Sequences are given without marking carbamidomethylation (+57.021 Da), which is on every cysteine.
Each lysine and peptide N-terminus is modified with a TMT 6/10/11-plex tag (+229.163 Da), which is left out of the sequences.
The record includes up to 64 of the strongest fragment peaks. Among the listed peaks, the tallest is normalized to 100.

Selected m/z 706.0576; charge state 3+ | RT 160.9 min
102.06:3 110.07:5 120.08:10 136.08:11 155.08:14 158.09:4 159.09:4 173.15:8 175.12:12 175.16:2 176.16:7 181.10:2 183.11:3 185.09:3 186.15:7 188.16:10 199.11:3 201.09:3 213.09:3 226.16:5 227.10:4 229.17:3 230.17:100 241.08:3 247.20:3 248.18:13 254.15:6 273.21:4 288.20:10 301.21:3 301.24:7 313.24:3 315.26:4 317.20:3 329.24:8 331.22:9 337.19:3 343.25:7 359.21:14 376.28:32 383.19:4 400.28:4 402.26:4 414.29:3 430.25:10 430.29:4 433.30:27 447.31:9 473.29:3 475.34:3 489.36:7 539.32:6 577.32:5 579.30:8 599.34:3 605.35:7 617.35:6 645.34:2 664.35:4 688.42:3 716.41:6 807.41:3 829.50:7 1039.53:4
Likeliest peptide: EAFSLFDKDGDGK 99%
PTMs: only the fixed ones
Elemental formula: C87[13C]12H153N18[15N]3O29
Mass error: +2.5 ppm
Cleavages seen: 8 of 12
Precursor neutral mass: 2115.151 Da
Stretches of unproven order: L5-D7, K8-D9, G10-D11
Fragment assignments: 376.28 (y1 +K); 433.30 (y2 +G); 605.35 (y4 +GD); 539.32 (y6^2 +KD); 359.21 (b1 +E); 430.25 (b2 +A); 577.32 (b3 +F); 664.35 (b4 +S); 1039.53 (b7 +LFD); 331.22 (a1); 402.26 (a2); 645.34 (int(DKDG)); 102.06 (imm. E); 120.08 (imm. F); 230.17 (intact tag)

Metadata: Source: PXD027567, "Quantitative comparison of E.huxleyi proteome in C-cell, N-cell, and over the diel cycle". Biological source: Emiliania huxleyi. Proteolytic enzyme: trypsin. Tandem mass spectra were obtained on Q Exactive HF by means of HCD fragmentation.